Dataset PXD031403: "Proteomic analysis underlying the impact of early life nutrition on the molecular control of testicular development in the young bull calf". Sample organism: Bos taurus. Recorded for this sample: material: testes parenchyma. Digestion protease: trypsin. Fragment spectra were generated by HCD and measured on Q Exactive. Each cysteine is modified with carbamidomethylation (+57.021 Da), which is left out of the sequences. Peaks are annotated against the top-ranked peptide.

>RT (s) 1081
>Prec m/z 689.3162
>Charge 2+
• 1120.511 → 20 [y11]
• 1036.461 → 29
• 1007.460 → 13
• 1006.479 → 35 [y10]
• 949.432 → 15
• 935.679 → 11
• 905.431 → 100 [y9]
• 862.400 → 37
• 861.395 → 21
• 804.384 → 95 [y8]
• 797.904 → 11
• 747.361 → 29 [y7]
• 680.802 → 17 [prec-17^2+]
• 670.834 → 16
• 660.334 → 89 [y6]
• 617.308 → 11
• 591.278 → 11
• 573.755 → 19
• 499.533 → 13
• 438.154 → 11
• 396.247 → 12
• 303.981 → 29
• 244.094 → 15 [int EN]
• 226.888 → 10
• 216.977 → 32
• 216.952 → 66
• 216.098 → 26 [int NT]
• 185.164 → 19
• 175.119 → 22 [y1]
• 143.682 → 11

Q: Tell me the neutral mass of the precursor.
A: It is 1376.618 Da, since (m/z − 1.00728) × 2 gives that value.

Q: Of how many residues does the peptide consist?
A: A total of 14 residues.

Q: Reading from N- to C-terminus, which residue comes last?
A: Arginine (R)

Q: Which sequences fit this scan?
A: GAENTTGSPSSVDR
Probability correct: 99%

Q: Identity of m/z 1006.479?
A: The ion observed at m/z 1006.479 is y10. It represents the last 10 residues (TTGSPSSVDR), charge 1+.